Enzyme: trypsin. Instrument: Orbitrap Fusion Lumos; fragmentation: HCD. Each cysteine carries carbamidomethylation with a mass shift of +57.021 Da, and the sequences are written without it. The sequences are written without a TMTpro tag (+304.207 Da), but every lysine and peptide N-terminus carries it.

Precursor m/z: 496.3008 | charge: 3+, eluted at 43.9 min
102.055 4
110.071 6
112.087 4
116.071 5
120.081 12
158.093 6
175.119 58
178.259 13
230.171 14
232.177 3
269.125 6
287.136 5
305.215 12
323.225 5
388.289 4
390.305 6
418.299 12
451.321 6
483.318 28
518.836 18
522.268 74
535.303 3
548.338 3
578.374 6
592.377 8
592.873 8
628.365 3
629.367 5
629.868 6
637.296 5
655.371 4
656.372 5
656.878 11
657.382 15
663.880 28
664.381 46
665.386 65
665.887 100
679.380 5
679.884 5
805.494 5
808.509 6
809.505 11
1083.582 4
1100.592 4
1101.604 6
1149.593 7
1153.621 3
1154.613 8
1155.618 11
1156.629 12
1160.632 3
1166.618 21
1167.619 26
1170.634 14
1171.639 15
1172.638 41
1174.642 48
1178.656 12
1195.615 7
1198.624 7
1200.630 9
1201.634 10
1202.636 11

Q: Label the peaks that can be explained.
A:
- 175.119: y1 +R
- 522.268: y4 +AFE
- 637.296: y5 +D
- 535.303: y6 2+ +K
- 418.299: b1 +I
- 483.318: b3 2+ +KD
- 518.836: b4 2+ +A
- 592.377: b5 2+ +F
- 158.093: y1-NH3
- 287.136: y2-NH3
- 390.305: a1
- 102.055: imm. E
- 112.087: imm. R-NH3
- 120.081: imm. F
- 305.215: intact tag
- 592.873: b5 2+ isotope

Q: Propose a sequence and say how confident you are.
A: IKDAFER
P(correct): 99%

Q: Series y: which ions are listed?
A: y1, y4, y5 and y6.

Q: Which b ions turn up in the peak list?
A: b1, b3, b4 and b5.

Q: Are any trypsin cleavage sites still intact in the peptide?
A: missed=1; after K2.